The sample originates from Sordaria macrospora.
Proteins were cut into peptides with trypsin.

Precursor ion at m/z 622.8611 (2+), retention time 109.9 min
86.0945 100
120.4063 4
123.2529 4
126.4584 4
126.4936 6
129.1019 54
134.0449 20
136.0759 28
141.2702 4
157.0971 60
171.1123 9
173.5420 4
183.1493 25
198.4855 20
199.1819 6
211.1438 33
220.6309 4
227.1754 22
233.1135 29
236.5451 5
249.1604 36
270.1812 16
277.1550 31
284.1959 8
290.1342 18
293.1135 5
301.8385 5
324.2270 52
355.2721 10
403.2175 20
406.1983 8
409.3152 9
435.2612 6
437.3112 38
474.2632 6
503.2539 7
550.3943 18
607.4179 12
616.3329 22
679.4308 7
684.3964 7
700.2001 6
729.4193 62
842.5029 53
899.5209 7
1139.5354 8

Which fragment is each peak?
y1 +D (134.0449), y2 +V (233.1135), y3 +G (290.1342), y4 +L (403.2175), b2 +LY (277.1550), b3 +E (406.1983), b4 +P (503.2539), b5 +I (616.3329), b6 +L (729.4193), b7 +L (842.5029), a2 (249.1604), int(GV-CO) (129.1019), int(GV) (157.0971), int(LG) (171.1123), int(PI-CO) (183.1493), int(IL-CO) (199.1819), int(PI) (211.1438), int(IL) (227.1754), int(LGV) (270.1812), int(LLG) (284.1959), int(YE) (293.1135), int(PIL) (324.2270), int(PILL) (437.3112), int(PILLL) (550.3943), int(PILLLG) (607.4179), imm L/I (86.0945), imm Y (136.0759)

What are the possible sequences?
LYEPILLLGVD (99%)

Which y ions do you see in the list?
y1, y2, y3 and y4.

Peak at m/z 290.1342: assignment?
m/z 290.1342 is y3: the last 3 residues (GVD), charge 1+.

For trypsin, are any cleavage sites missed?
None.

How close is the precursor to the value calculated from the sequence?
The calculated m/z comes out at 622.8605, for an error of +1.0 ppm.